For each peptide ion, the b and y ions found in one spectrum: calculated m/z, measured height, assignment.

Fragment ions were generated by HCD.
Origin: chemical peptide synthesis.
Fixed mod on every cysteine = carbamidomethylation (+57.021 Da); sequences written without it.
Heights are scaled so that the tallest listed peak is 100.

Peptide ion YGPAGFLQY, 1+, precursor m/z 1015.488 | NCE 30
221.09 4 b2
310.14 33 y2
318.14 28 b3
423.22 12 y3
446.20 39 b5
593.27 100 b6
706.36 50 b7
795.40 47 y7
834.41 20 b8
852.43 13 y8

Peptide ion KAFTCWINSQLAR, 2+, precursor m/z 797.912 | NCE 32
175.12 38 y1
200.14 24 b2
246.16 19 y2
347.21 30 b3
359.24 15 y3
448.26 17 b4
487.30 10 y4
574.33 29 y5
608.29 13 b5
624.81 2 y10²⁺
688.37 100 y6
698.35 2 y11²⁺
794.37 16 b6
801.46 98 y7
907.45 11 b7
987.54 96 y8
1021.49 4 b8
1108.52 2 b9
1147.57 88 y9
1236.58 3 b10
1248.62 90 y10
1395.68 60 y11
1420.70 2 b12
1466.72 51 y12

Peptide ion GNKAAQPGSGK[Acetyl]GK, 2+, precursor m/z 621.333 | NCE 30
147.11 1 y1
172.07 2 b2
204.13 7 y2
300.17 7 b3
371.20 25 b4
442.24 13 b5
535.80 16 y11²⁺
570.30 30 b6
575.31 2 y6
672.37 100 y7
800.43 9 y8
871.46 27 y9
942.50 27 y10
1038.53 3 b11
1070.60 2 y11

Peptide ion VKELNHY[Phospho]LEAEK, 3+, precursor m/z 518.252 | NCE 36
147.11 100 y1
228.17 14 b2
276.16 35 y2
347.19 52 y3
357.21 11 b3
361.20 4 b6²⁺
476.24 38 y4
482.72 5 b7²⁺
485.21 46 y7²⁺
539.26 4 b8²⁺
542.23 41 y8²⁺
589.32 30 y5
598.77 26 y9²⁺
603.78 7 b9²⁺
663.29 53 y10²⁺
727.34 53 y11²⁺
832.35 60 y6
969.41 22 y7
1083.45 13 y8
1325.58 4 y10